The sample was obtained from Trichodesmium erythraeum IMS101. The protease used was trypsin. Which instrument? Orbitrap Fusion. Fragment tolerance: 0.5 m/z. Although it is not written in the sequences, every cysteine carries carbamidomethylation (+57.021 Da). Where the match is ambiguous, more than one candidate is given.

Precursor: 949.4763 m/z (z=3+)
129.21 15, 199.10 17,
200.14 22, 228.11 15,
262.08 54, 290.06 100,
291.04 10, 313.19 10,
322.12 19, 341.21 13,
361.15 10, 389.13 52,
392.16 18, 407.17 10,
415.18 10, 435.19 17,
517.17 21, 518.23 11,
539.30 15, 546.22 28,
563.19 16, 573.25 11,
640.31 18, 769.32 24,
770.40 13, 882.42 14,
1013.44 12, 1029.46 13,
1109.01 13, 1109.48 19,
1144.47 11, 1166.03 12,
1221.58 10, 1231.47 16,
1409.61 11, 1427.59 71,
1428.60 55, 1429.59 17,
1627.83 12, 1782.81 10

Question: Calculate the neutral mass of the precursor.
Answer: Neutral mass = 3 × (m/z − 1.00728) = 2845.407 Da.

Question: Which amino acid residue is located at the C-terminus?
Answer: Lysine (K)

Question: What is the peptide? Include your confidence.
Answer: CEVQISYAIGVAKPVSMMIETFGTSK (99%)

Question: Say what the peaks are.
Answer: 290.06: b2, 1427.59: y13, 1428.60: y13 isotope, 262.08: a2, 389.13: b3, 769.32: y7, 517.17: b4, 1109.48: y21++, 392.16: y4, 640.31: y6, 1231.47: y11, 539.30: y5, 882.42: y8, 770.40: y7 isotope, 1013.44: y9, 1166.03: y22++, 573.25: y10++, 1409.61: y13-H2O, 1144.47: y10, 361.15: a3, 1782.81: y17

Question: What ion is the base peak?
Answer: The ion observed at m/z 290.06 is b2. It represents the first 2 residues (CE), charge 1+.

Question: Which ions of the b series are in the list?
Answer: b2, b3 and b4.